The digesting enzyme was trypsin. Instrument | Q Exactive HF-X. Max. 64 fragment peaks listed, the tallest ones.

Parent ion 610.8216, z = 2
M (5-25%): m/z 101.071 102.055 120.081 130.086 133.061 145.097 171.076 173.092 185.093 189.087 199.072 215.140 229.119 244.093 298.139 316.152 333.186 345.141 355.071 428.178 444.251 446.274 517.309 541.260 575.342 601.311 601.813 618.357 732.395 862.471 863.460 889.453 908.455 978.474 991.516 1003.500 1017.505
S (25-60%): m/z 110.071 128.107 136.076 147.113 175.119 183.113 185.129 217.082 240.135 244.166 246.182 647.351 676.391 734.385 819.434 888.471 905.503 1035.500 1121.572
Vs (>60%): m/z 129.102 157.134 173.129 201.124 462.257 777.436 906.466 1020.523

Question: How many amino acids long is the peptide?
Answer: 11 residues in total.

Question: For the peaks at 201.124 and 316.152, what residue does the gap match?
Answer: Taking the difference yields 115.028, in agreement with aspartate (D), residue mass 115.027.

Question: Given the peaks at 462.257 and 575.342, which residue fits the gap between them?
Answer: The gap is 113.085, which matches leucine or isoleucine (L/I), residue mass 113.084.

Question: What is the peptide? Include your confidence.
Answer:
#1 VTDQTTISEVK	0.99

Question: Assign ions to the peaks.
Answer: {"immonium Q": 101.07, "immonium E": 102.06, "y(1)-H2O": 129.10, "y(1)-NH3": 130.09, "y(1)": 147.11, "a(2)": 173.13, "b(2)-H2O": 183.11, "b(2)": 201.12, "y(2)": 246.18, "b(3)-H2O": 298.14, "b(3)": 316.15, "internal-TDQ": 345.14, "y(4)-H2O": 444.25, "y(4)": 462.26, "y(5)": 575.34, "p-H2O^2+": 601.81, "y(6)": 676.39, "y(7)": 777.44, "y(8)-NH3": 888.47, "y(8)": 905.50, "y(9)-NH3": 1003.50, "y(9)": 1020.52, "y(10)": 1121.57}

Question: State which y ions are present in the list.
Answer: y1, y2, y4, y5, y6, y7, y8, y9 and y10.

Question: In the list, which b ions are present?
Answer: b2 and b3.

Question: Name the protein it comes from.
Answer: very-long-chain enoyl-CoA reductase (DPMN_174952, A0A9D4E6Y3, Dreissena polymorpha), residues 19 to 29.

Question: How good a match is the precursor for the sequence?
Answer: The error is -0.8 ppm relative to the theoretical m/z of 610.8221.